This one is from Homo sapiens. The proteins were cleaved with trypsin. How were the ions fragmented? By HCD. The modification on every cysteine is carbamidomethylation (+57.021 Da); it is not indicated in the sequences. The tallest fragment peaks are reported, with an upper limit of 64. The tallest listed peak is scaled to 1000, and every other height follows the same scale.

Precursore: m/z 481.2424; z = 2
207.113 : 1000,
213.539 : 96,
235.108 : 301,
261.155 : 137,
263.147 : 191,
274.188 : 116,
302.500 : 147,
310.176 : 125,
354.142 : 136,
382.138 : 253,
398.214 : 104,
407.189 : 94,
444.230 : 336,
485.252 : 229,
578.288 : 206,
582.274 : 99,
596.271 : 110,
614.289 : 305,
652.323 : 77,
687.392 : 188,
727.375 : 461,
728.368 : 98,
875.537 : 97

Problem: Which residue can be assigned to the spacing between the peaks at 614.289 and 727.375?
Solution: Measured gap 113.086 versus residue mass 113.084: a match to leucine or isoleucine (L/I).

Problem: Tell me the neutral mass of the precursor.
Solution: The neutral mass is 960.470 Da, from (m/z − 1.00728) × 2.

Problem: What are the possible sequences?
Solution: {"SFLESHNK": 0.99}

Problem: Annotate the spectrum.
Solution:
| m/z | ion |
|---|---|
| 207.113 | a2 |
| 727.375 | y6 |
| 614.289 | y5 |
| 235.108 | b2 |
| 485.252 | y4 |
| 261.155 | y2 |
| 354.142 | int. ESH |
| 398.214 | y3 |